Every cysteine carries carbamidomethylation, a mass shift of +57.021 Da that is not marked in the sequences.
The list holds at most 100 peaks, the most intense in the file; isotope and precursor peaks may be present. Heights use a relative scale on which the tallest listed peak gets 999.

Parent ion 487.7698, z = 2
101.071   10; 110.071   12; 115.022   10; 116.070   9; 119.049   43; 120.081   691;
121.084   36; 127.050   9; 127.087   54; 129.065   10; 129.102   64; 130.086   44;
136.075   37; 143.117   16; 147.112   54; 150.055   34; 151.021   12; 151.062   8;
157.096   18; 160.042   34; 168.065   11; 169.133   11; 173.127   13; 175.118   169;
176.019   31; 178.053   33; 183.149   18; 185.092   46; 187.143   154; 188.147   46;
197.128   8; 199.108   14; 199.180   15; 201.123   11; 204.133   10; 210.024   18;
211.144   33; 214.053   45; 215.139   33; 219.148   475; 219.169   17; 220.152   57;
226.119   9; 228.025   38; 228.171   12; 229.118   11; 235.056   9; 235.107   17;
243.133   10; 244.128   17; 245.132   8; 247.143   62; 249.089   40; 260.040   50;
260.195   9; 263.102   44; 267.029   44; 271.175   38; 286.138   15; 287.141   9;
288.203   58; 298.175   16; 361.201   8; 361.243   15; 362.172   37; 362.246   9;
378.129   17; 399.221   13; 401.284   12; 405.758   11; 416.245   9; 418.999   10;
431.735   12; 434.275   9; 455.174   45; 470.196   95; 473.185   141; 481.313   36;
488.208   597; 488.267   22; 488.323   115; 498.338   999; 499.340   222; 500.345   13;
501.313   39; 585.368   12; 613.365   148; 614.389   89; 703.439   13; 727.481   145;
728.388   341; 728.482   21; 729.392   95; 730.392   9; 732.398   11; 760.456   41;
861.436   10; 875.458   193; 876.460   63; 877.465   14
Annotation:
- y1, 175.118
- y2, 288.203
- y3, 401.284
- y4, 498.338
- y5, 613.365
- y6, 728.388
- y7, 875.458
- b2, 247.143
- b3, 362.172
- y2-17, 271.175
- y4-17, 481.313
- a2, 219.148
- int(PI-28), 183.149
- int(PI), 211.144
- int(FD-28), 235.107
- int(FD), 263.102
- int(FDD), 378.129
- immonium F, 120.081
- immonium F M+1, 121.084
- a2 M+1, 220.152
- y4 M+1, 499.340
- y4 M+2, 500.345
- y6 M+1, 729.392
- y6 M+2, 730.392
- y7 M+1, 876.460
- y7 M+2, 877.465
Top hit: VFDDPIIR
Match probability: 0.50
Other possibilities: VFDDPLIR, 0.50
Measured neutral mass: 973.525 Da

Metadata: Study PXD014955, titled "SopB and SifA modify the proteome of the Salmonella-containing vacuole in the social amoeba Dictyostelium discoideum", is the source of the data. The study covers Dictyostelium discoideum and Salmonella enterica subsp. enterica serovar Typhimurium str. 14028S. Sample details: fraction: gel slice 1. The proteins had been digested by trypsin. The peptide ions were fragmented by HCD; the mass spectrometer was Q Exactive.